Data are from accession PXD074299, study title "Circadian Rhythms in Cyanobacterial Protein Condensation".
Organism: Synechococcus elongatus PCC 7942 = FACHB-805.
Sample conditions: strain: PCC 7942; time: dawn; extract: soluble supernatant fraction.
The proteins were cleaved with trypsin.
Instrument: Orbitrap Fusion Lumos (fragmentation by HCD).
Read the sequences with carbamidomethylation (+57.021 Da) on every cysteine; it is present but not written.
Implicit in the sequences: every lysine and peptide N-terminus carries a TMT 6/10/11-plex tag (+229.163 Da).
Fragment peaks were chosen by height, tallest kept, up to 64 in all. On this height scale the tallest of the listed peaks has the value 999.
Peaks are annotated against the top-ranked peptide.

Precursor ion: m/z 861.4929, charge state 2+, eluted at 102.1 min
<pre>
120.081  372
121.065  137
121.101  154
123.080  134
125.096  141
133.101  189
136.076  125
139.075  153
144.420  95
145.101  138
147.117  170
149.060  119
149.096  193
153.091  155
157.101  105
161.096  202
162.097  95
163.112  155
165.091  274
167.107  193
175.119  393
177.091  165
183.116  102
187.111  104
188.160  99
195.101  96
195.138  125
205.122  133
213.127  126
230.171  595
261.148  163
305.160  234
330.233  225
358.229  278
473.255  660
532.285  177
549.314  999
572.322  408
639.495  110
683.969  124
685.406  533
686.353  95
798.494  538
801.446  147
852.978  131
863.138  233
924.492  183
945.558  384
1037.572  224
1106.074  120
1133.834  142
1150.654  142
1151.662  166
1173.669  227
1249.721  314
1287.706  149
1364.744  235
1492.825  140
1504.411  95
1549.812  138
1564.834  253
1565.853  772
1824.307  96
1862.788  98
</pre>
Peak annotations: 175.119 y1 +R; 549.314 y4 +NIF; 924.492 y7 +FID; 1037.572 y8 +L; 1150.654 y9 +L; 1249.721 y10 +V; 1364.744 y11 +D; 358.229 b1 +Q; 473.255 b2 +D; 572.322 b3 +V; 685.406 b4 +L; 798.494 b5 +L; 945.558 b6 +F; 1173.669 b8 +ID; 1287.706 b9 +N; 305.160 y2-NH3; 532.285 y4-NH3; 330.233 a1; 852.978 precursor-NH3^2; 120.081 imm. F; 230.171 intact tag; 1151.662 y9 isotope
Match: QDVLLFIDNIFR
Confidence in the match: secure
Elemental formula: C78[13C]4H129N18[15N]O21; Error: -0.1 ppm; Bond coverage: 9 of 11; Protein's organism: Synechococcus elongatus; Neutral mass: 1720.971 Da; Residues whose order the peaks leave open: I7-D8, I10-F11